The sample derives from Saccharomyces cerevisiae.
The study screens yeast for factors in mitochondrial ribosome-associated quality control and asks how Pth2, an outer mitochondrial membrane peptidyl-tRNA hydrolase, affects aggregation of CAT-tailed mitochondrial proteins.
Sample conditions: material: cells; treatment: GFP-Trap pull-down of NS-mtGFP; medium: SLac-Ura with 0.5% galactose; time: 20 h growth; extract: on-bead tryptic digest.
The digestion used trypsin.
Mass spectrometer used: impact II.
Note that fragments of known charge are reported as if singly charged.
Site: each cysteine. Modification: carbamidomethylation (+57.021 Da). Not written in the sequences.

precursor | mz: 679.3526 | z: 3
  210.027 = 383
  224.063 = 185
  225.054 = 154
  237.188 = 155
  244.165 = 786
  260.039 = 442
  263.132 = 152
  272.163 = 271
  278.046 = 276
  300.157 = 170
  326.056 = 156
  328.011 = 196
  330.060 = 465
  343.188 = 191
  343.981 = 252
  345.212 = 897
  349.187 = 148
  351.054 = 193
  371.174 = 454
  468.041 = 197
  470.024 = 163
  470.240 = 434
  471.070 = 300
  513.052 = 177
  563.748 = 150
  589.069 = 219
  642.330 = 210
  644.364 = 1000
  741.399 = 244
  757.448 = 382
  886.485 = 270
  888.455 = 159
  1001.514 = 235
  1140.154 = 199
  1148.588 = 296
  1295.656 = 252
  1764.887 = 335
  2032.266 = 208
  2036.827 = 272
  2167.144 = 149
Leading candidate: SLAPCLVFFDEIDAITPK
Confidence in the match: high
Mods: only the fixed ones | Molecular formula: C94H146N20O28S | Precursor error: +1.2 ppm | Bond coverage: 10 of 17 | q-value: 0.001 | Source protein: Ribosome biogenesis ATPase RIX7 (RIX7, Q07844) | Protein positions: 296-313 | Measured neutral mass: 2035.036 Da | Order not shown by the fragments: S1-A3, P4-L6, D13-I15, P17-K18
Interpreted peaks: y2 (244.165) | b3 (272.163) | IDA internal (300.157) | y3 (345.212) | PCL internal (371.174) | b6 (642.330) | y6 (644.364) | b7 (741.399) | y7 (757.448) | y8 (886.485) | b8 (888.455) | y9 (1001.514) | y10 (1148.588) | y11 (1295.656) | y15 (1764.887)